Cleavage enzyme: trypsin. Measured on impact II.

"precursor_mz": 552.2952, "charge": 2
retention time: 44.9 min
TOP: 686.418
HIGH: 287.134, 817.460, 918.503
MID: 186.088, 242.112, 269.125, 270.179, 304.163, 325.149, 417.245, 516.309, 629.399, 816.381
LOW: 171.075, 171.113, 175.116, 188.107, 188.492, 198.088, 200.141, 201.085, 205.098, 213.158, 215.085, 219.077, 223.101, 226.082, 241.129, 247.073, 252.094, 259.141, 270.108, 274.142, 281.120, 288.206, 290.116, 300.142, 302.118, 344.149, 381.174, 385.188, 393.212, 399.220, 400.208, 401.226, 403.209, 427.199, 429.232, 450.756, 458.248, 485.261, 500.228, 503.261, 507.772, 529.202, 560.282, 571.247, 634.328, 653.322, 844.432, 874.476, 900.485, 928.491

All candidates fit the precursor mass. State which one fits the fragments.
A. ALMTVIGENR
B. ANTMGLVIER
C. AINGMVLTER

It is B, ANTMGLVIER. Matching the b and y ions to the spectrum gives 1 for A, 10 for B and 3 for C.

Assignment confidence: 99%
Ion assignments: y1+ = 175.116, y2+ = 304.163, y3+ = 417.245, y4+ = 516.309, y5+ = 629.399, y6+ = 686.418, y7+ = 817.460, y8+ = 918.503, b2+ = 186.088, b3+ = 287.134, y8-H2O+ = 900.485, y8-H2O++ = 450.756, y9-H2O++ = 507.772, b3-H2O+ = 269.125, b3-NH3+ = 270.108, b6-NH3+ = 571.247, a3+ = 259.141, int(GL) = 171.113, int(LV) = 213.158, int(GLV) = 270.179, int(TMG) = 290.116